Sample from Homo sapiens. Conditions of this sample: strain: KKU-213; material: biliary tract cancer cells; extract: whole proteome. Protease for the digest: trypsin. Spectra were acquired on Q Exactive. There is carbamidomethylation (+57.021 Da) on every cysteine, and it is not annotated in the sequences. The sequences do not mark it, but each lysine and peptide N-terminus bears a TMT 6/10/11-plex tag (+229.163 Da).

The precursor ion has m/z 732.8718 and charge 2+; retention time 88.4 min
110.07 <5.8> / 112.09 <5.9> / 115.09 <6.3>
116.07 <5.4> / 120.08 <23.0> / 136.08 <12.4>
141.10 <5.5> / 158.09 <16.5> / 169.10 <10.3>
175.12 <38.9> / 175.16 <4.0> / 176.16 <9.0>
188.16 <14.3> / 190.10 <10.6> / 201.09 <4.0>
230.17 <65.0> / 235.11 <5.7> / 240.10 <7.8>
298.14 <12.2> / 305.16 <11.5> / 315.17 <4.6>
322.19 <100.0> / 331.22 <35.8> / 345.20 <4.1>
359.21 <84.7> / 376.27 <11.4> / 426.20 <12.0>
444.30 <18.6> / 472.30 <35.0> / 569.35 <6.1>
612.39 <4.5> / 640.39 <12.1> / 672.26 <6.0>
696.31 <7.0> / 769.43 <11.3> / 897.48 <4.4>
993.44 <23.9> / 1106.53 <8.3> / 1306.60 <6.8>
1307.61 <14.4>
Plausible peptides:
#1 EIPAEQMDFR [99%]
Formula: C61[13C]4H102N15[15N]O20S | Calculated monoisotopic mass: 1463.7282 Da | Explained intensity: 82% | Cleavages seen: 8 of 9 | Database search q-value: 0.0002 | Protein match: Myosin light chain kinase, smooth muscle (MYLK, Q15746) | Protein positions: 917-926 | Protein's organism: Homo sapiens
Fragment assignments:
322.19 y2
359.21 b1
230.17 tag ion
175.12 y1
331.22 a1
472.30 b2
993.44 y8
120.08 immonium F
444.30 a2
158.09 y1-NH3
298.14 internal-PAE
640.39 b4
426.20 internal-PAEQ
305.16 y2-NH3
769.43 b5
169.10 internal-PA
1106.53 y9
696.31 y5
569.35 b3
672.26 internal-PAEQMD
112.09 immonium R-NH3
141.10 internal-PA-CO
612.39 a4
897.48 b6
201.09 internal-AE